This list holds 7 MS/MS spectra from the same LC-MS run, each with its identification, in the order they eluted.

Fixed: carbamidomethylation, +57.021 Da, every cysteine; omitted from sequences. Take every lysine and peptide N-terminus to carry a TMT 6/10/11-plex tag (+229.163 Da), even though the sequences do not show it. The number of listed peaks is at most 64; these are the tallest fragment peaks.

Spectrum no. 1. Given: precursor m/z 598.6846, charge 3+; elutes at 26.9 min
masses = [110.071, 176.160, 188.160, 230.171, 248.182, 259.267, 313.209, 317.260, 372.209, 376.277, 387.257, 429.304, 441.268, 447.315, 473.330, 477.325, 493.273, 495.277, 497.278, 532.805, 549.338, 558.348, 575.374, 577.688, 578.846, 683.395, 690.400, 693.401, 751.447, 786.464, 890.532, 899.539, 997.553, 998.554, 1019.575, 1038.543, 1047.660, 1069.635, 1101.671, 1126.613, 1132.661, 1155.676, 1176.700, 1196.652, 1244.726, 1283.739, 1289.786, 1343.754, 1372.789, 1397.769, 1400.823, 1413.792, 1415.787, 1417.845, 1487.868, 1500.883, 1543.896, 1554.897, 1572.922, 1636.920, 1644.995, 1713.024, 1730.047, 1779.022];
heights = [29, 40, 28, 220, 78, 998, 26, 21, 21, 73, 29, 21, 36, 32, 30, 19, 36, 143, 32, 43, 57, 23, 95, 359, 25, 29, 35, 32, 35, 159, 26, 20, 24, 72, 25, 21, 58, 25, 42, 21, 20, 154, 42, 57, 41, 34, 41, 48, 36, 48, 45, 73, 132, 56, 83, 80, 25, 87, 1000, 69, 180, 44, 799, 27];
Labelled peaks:
230.171: tag ion
376.277: y1
429.304: y2-H2O
441.268: b2-CH4SO
447.315: y2
558.348: y3-NH3
575.374: y3
683.395: b4-CH4SO
690.400: y4
1047.660: y5
1155.676: b6-CH4SO
1176.700: y6
1283.739: b7-CH4SO
1289.786: y7
1400.823: y8-NH3
1417.845: y8
Call: M(ox)QIEKDQAK
Match probability: 0.90

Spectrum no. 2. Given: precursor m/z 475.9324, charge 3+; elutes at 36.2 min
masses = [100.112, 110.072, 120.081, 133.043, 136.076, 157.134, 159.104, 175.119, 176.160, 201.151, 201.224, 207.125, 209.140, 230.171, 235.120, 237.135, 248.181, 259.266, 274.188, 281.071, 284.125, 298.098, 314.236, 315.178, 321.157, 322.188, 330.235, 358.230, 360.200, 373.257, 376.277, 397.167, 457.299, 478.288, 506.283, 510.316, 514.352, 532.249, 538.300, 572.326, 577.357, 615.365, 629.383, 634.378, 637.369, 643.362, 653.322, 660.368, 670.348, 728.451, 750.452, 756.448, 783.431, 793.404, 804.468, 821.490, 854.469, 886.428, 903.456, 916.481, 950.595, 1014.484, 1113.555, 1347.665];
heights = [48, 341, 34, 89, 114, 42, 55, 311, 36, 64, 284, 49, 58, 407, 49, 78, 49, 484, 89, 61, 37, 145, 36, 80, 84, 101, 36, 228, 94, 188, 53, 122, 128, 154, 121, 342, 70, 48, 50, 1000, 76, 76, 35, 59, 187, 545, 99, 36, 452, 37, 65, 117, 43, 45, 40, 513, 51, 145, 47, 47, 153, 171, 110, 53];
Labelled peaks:
110.072: immonium H
133.043: immonium C(cam)
175.119: y1
209.140: int HV-CO
230.171: tag ion
237.135: int HV
274.188: y2
298.098: int CH
330.235: a1
358.230: b1
373.257: y3
397.167: int CHV
457.299: b2
510.316: y4
572.326: b3
615.365: a4
643.362: b4
653.322: y5-NH3
670.348: y5
728.451: a5
756.448: b5
783.431: y6
854.469: y7
916.481: b6
Call: QVDAICHVVR
Match probability: 0.99

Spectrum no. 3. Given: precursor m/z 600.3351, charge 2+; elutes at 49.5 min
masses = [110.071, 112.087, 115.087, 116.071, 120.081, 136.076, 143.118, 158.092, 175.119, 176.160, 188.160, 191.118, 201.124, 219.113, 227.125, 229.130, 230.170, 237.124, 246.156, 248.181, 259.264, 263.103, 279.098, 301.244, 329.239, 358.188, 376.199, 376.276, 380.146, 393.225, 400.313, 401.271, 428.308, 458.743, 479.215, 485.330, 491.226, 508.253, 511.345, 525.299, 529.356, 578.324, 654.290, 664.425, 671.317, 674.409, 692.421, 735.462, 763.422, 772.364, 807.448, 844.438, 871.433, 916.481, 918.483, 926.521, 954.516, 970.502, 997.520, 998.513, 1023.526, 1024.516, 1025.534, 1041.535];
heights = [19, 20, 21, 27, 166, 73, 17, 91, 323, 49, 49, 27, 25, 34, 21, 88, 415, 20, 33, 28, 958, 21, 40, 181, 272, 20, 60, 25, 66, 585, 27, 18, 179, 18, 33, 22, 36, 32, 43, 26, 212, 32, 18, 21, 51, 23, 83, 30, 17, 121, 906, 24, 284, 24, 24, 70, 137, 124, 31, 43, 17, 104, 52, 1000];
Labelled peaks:
112.087: immonium R-NH3
120.081: immonium F
136.076: immonium Y
158.092: y1-NH3
175.119: y1
191.118: int FA-CO
201.124: int VT
219.113: int FA
229.130: y2-NH3
230.170: tag ion
246.156: y2
263.103: int DF
279.098: int YD
301.244: a1
329.239: b1
376.199: y3-NH3
380.146: int TYD
393.225: y3
400.313: a2
428.308: b2
479.215: int VTYD
491.226: y4-NH3
508.253: y4
511.345: b3-H2O
529.356: b3
654.290: y5-NH3
664.425: a4
671.317: y5
674.409: b4-H2O
692.421: b4
772.364: y6
807.448: b5
871.433: y7
926.521: a6
954.516: b6
Call: VVTYDFAR
Match probability: 0.99

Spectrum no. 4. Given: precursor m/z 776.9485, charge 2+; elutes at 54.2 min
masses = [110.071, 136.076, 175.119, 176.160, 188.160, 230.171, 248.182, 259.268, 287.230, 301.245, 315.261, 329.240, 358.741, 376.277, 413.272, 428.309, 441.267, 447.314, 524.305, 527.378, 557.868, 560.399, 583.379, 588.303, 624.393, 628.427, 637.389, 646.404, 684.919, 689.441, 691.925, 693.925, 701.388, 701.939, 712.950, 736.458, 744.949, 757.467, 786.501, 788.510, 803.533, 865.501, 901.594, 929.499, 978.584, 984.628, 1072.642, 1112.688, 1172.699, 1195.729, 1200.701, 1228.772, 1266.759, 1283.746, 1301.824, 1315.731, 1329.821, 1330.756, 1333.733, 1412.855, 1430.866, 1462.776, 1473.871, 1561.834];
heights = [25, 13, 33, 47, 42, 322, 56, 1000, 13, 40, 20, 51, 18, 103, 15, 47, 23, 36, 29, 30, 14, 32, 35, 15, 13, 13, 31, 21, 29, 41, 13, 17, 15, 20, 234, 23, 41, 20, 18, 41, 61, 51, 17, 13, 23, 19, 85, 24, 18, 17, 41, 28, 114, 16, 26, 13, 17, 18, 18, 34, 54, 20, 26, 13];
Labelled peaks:
230.171: tag ion
376.277: y1
441.267: b3-CH4SO
447.314: y2
560.399: y3
588.303: b4-CH4SO
689.441: y4
701.388: b5-CH4SO
744.949: precursor-CH4SO²⁺
788.510: y5
901.594: y6
929.499: b7-CH4SO
984.628: y7-CH4SO
1112.688: y9-CH4SO
Call: M(ox)GAM(ox)IVELAK
Match probability: 0.90

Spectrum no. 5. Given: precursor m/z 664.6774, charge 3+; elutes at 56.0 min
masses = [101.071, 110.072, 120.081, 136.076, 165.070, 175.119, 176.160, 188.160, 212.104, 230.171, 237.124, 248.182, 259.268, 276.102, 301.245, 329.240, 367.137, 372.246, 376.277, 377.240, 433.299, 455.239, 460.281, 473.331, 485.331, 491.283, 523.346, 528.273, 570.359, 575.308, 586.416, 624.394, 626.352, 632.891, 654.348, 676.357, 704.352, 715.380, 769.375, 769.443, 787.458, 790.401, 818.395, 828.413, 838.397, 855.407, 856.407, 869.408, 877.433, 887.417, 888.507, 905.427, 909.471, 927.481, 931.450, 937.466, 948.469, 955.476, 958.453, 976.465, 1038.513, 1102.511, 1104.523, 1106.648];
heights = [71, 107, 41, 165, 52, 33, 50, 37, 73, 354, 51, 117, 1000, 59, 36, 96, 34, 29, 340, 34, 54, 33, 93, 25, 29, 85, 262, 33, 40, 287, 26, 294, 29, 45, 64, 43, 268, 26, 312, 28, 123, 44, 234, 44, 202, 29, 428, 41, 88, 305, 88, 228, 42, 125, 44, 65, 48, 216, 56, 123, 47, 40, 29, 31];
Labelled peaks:
101.071: immonium Q
120.081: immonium F
136.076: immonium Y
230.171: tag ion
301.245: a1
329.240: b1
376.277: y1
460.281: b2
523.346: y2
575.308: b3
624.394: y3
676.357: a4
704.352: b4
769.443: y4-H2O
787.458: y4
790.401: a5
818.395: b5
877.433: a6
887.417: b6-H2O
888.507: y5
905.427: b6
948.469: a7
958.453: b7-H2O
976.465: b7
1104.523: b8
Call: VMDENSAQTYTFK
Match probability: 0.99

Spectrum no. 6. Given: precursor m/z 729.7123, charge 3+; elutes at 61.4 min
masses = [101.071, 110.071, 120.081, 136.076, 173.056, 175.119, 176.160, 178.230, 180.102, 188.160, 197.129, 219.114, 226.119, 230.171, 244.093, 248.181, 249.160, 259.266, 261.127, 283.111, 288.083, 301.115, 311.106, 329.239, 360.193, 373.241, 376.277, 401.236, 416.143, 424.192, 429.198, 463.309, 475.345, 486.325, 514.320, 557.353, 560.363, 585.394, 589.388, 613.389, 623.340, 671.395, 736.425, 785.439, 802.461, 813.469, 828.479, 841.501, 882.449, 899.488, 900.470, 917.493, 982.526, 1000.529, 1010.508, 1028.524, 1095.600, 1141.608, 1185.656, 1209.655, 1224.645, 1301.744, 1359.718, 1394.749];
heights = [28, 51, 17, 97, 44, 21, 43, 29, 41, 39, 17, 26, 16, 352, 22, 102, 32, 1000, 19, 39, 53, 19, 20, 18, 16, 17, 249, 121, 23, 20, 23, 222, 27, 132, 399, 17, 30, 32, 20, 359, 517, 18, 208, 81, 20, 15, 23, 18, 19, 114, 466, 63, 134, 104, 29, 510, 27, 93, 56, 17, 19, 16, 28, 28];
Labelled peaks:
101.071: immonium Q
136.076: immonium Y
173.056: int DG
230.171: tag ion
244.093: int DQ
261.127: int IM(ox)
283.111: int M(ox)Y-CO
288.083: int DGD
301.115: int GDQ
311.106: int M(ox)Y
373.241: a2
376.277: y1
401.236: b2
416.143: int DGDQ
424.192: int IM(ox)Y
463.309: y2
486.325: a3
514.320: b3
585.394: a4
613.389: b4
623.340: y3
736.425: y4
785.439: b6
882.449: b7-H2O
899.488: y5
900.470: b7
982.526: y6-CH4SO
1000.529: a8
1010.508: b8-H2O
1028.524: b8
1141.608: b9
1224.645: b10-CH4SO
Call: GNIVDGDQIM(ox)YICSK
Match probability: 0.99

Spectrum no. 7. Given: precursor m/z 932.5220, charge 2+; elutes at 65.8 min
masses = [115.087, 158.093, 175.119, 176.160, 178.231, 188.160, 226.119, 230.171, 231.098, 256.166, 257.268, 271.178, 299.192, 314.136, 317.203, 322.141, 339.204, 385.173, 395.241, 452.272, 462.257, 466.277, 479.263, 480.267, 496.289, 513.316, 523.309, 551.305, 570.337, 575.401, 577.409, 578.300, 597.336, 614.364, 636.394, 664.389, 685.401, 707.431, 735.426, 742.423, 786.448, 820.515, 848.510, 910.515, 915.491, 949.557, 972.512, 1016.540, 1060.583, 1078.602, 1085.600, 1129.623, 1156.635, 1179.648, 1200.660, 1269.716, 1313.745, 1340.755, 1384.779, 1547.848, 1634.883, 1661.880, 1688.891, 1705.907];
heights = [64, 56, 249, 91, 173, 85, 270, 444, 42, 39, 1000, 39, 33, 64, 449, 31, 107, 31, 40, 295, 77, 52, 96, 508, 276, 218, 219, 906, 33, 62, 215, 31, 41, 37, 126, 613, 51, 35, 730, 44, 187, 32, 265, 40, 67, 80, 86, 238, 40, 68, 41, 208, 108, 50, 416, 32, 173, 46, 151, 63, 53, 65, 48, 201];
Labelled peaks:
158.093: y1-NH3
175.119: y1
226.119: int PQ
230.171: tag ion
231.098: int TE
256.166: int AIA
271.178: y2-NH3
317.203: b1
339.204: int PQL
452.272: a2
462.257: b2-H2O
480.267: b2
496.289: y4-NH3
513.316: y4
523.309: a3
551.305: b3
597.336: y5-NH3
614.364: y5
636.394: a4
664.389: b4
685.401: y6
707.431: a5
735.426: b5
786.448: y7
820.515: a6
848.510: b6
915.491: y8
949.557: b7
1016.540: y9
1060.583: b8-H2O
1078.602: b8
1129.623: y10
1179.648: b9
1200.660: y11
1313.745: y12
1384.779: y13
1547.848: y14
Call: SYAIAITETATPQLR
Match probability: 0.99

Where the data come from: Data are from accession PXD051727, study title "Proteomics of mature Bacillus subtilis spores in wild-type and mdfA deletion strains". Origin (species): Bacillus subtilis PY79. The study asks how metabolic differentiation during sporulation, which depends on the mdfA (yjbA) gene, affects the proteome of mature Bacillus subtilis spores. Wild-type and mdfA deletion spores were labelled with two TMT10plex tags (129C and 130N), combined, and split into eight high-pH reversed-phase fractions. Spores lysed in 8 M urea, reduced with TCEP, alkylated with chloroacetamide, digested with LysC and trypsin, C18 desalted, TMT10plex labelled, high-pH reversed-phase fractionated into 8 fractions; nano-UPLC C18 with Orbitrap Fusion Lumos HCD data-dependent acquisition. Sample details: strain: PY79; material: mature spores; extract: high pH reversed-phase peptide fraction; fraction: 4. For digestion, trypsin was used.